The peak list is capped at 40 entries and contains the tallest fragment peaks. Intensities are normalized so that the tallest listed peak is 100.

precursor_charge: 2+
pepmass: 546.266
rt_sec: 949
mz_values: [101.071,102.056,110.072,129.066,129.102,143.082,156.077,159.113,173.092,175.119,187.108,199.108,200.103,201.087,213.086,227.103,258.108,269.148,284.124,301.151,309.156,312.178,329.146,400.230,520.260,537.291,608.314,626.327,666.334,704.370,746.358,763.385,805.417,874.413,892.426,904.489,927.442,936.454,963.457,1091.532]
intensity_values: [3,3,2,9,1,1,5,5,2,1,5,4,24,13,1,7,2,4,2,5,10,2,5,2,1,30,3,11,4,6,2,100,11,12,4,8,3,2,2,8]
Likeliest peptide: GAAEPEPQRH (0.99)
Mods: none
Chemical formula: C45H70N16O16
Intensity explained: 75%
Backbone bonds with an ion: 7 of 9
Protein's organism: Homo sapiens
Order taken from the database: G1-A2, P7-Q8
Assigned peaks:
m/z 763.385: y6
m/z 537.291: y4
m/z 200.103: b3
m/z 201.087: int. AE
m/z 874.413: y7-H2O
m/z 129.066: b2
m/z 227.103: int. EP
m/z 301.151: a4
m/z 329.146: b4
m/z 156.077: y1
m/z 666.334: y5
m/z 892.426: y7
m/z 199.108: int. EP-CO
m/z 101.071: a2
m/z 608.314: int. PEPQR
m/z 102.056: imm E
m/z 746.358: y6-NH3
m/z 173.092: int. AE-CO
m/z 936.454: b9
m/z 963.457: y8
m/z 110.072: imm H
m/z 312.178: y2
m/z 520.260: y4-NH3
m/z 143.082: int. AA

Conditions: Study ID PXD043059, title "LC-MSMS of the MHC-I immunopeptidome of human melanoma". organism=Homo sapiens. Conditions of this sample: extract: MHC class I immunoprecipitated peptides. Undigested sample; no protease applied. Instrument for these spectra: orbitrap.